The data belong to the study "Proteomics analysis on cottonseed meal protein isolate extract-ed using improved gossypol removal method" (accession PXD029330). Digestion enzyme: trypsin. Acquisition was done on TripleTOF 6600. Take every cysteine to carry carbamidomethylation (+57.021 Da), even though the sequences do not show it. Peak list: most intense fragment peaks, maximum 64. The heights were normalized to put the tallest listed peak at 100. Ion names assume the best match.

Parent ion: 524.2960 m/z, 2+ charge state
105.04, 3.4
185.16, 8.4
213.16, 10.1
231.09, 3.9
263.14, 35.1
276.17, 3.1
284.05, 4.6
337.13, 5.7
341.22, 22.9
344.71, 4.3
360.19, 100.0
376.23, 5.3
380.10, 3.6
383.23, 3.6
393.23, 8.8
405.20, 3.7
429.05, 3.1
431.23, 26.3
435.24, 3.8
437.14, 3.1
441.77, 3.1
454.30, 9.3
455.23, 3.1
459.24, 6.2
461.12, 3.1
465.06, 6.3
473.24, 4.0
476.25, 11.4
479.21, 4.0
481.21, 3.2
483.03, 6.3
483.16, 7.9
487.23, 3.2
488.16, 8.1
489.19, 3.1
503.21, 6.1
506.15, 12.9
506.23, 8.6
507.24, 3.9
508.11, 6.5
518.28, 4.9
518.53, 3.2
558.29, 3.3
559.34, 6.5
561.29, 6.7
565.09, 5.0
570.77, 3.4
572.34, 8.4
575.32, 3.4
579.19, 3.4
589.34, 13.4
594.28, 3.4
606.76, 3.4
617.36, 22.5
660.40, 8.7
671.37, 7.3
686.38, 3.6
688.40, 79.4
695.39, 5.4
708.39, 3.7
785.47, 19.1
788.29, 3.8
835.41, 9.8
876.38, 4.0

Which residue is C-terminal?
It is phenylalanine (F).

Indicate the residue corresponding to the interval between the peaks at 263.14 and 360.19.
They sit 97.05 apart, and that matches proline (P) (residue mass 97.05).

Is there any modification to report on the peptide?
No, none.

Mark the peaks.
y2 = 263.14, y3 = 360.19, y4 = 431.23, y5 = 594.28, b2 = 213.16, b3 = 341.22, b4 = 454.30, b5 = 617.36, b6 = 688.40, b7 = 785.47, b6-NH3 = 671.37, a2 = 185.16, int. QLYA = 476.25

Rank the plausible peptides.
VLQLYAPPF (99%)

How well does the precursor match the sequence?
Calculation gives m/z 524.2973, hence an error of -2.5 ppm.